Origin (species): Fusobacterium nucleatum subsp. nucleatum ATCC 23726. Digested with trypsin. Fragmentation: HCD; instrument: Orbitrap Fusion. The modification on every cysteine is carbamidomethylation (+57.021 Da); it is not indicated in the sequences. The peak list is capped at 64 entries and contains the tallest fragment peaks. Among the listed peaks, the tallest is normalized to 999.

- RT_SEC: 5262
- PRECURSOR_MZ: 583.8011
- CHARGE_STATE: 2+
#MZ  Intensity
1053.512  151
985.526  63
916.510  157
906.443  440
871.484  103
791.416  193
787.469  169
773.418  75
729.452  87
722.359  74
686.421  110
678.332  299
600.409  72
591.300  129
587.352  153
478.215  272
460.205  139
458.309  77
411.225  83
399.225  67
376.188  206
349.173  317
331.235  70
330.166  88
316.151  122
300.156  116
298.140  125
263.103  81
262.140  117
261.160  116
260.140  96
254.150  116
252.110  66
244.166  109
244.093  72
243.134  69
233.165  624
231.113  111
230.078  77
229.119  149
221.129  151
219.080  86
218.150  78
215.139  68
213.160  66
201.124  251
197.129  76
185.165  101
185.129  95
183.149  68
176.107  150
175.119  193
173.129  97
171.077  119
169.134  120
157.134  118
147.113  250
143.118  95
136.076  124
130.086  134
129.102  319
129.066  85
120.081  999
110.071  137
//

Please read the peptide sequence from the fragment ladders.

The 2+ precursor at m/z 583.8011 corresponds to a neutral mass of 1165.588 Da.

y series | from C-terminus | start H2O + H+ (19.018):
y1 147.113: +128.095 = K
y2 262.140: +115.027 = D
y3 349.173: +87.033 = S
y4 478.215: +129.042 = E
y5 591.300: +113.085 = L/I
y6 678.332: +87.032 = S
y7 791.416: +113.084 = L/I
y8 906.443: +115.027 = D
y9 1053.512: +147.069 = F
MH+ - last y ion: 113.08 = L/I

b series, read from the N-terminus, beginning at a proton (1.007):
b2 261.160: +260.153 = tentatively F + L/I, order unknown
b3 376.188: +115.028 = D

The assignment is LFDLSIESDK, and calculation gives its mass as 1165.587 Da. Caveat: nothing in these steps tells L from I.

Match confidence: very high
Marked peaks: 120.081 imm F, 129.102 y1-18, 130.086 y1-17, 147.113 y1, 173.129 int(LS-28), 201.124 int(LS), 215.139 int(IE-28), 229.119 int(DL), 233.165 a2, 243.134 int(IE), 261.160 b2, 262.140 y2, 263.103 int(FD), 298.140 int(DLS-18), 316.151 int(DLS), 330.166 int(SIE), 349.173 y3, 376.188 b3, 460.205 y4-18, 478.215 y4, 591.300 y5, 678.332 y6, 791.416 y7, 906.443 y8, 1053.512 y9